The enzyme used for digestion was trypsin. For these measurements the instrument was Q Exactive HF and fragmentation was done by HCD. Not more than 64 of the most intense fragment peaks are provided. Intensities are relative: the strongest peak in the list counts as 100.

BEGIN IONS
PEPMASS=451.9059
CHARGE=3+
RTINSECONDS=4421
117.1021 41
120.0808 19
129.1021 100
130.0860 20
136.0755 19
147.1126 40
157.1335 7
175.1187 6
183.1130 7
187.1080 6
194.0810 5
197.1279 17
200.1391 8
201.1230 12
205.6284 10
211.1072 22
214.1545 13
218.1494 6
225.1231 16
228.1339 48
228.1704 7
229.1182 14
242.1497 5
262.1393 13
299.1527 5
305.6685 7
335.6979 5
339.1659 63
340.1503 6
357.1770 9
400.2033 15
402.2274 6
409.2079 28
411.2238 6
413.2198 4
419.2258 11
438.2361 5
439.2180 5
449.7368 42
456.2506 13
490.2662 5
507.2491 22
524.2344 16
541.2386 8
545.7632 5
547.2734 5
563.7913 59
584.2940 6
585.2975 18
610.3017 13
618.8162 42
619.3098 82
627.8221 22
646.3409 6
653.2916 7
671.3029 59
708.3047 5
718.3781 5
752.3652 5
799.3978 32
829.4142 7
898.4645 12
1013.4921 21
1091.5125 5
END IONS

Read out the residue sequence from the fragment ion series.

Precursor at m/z 451.9059 and 3+, hence neutral mass 1352.696 Da.

y series, read from the C-terminus, beginning at water plus a proton (19.018):
y1 147.1126: +128.0948 = K
y2 262.1393: +115.0267 = D
y3 409.2079: +147.0686 = F
y4 524.2344: +115.0265 = D
y5 671.3029: +147.0685 = F
y6 799.3978: +128.0949 = K
y7 898.4645: +99.0667 = V
y8 1013.4921: +115.0276 = D
Final y -> MH+: 340.21 = an unresolved gap

Reading, N- to C-terminus: <340.21>DVKFDFDK (unresolved stretches are given as masses).

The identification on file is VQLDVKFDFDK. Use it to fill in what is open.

Gap 340.21 -> VQL (340.211)
The whole peptide comes to 1352.698 Da, against 1352.696 measured.

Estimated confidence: almost certain
Identified fragments: 120.08 -> immonium F; 129.10 -> y1-18; 130.09 -> y1-17; 147.11 -> y1; 200.14 -> a2; 201.12 -> LD-28 internal; 211.11 -> b2-17; 214.15 -> QL-28 internal; 228.13 -> b2; 228.17 -> VK internal; 229.12 -> LD internal; 242.15 -> QL internal; 262.14 -> y2; 357.18 -> QLD internal; 400.20 -> y6^2+; 409.21 -> y3; 438.24 -> b4-18; 439.22 -> b4-17; 449.74 -> y7^2+; 490.27 -> DVKF internal; 507.25 -> y8^2+; 524.23 -> y4; 563.79 -> y9^2+; 618.82 -> y10-18^2+; 619.31 -> y10-17^2+; 627.82 -> y10^2+; 653.29 -> y5-18; 671.30 -> y5; 799.40 -> y6; 898.46 -> y7; 1013.49 -> y8